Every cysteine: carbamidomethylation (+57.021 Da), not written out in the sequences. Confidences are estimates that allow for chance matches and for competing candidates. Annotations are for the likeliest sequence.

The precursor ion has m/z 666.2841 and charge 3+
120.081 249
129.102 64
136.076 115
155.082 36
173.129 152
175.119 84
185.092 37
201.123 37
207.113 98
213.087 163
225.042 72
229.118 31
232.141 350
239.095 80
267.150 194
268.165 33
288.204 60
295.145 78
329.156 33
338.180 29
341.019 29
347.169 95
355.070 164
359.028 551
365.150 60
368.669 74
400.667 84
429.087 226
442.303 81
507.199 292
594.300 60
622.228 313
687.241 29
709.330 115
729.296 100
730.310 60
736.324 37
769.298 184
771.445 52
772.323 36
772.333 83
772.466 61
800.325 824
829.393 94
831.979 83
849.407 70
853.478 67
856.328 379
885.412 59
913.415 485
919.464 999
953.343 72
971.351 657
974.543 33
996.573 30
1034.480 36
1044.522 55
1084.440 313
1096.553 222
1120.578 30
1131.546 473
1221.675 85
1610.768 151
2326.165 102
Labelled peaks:
ion	m/z
y1 +R	175.119
y2 +G	232.141
y3 +N(deam)	347.169
y4 +C	507.199
y5 +D	622.228
y6 +F	769.298
y7 +S	856.328
y8 +D	971.351
y9 +I	1084.440
b2 +LS	201.123
b3 +H	338.180
b6 +EDM(ox)	729.296
b6++	365.150
b7 +A	800.325
b7++	400.667
b8 +L	913.415
y3-H2O	329.156
y8-H2O	953.343
b7-CH4SO	736.324
b8-CH4SO	849.407
a2	173.129
a7	772.333
a8	885.412
int ID	229.118
immonium F	120.081
Rank 1: LSHEDM(ox)ALIDSFDCN(deam)GR
ID confidence: 99%
PTMs: oxidation on M6 and deamidation on N15
Elemental formula: C81H125N23O32S2
Precursor mass error: +0.1 ppm
Explained intensity: 50%
Backbone bonds with an ion: 13 of 16
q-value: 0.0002
Protein match: Alcohol dehydrogenase [NADP(+)]-like isoform X1 (LOC113492328, A0A7E5VBD0)
Location: 312-328
Taxon: Trichoplusia ni
Observed mass: 1995.830 Da

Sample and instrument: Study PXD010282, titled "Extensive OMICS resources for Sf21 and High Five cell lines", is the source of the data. Species in the dataset: Spodoptera frugiperda and Trichoplusia ni. Conditions of this sample: strain: High Five; material: cells; extract: tryptic peptides, high pH reversed-phase prefractionated; method: MaxQuant Andromeda peak list, HCD FTMS. The sample was digested using trypsin. Note that fragments of known charge are reported as if singly charged.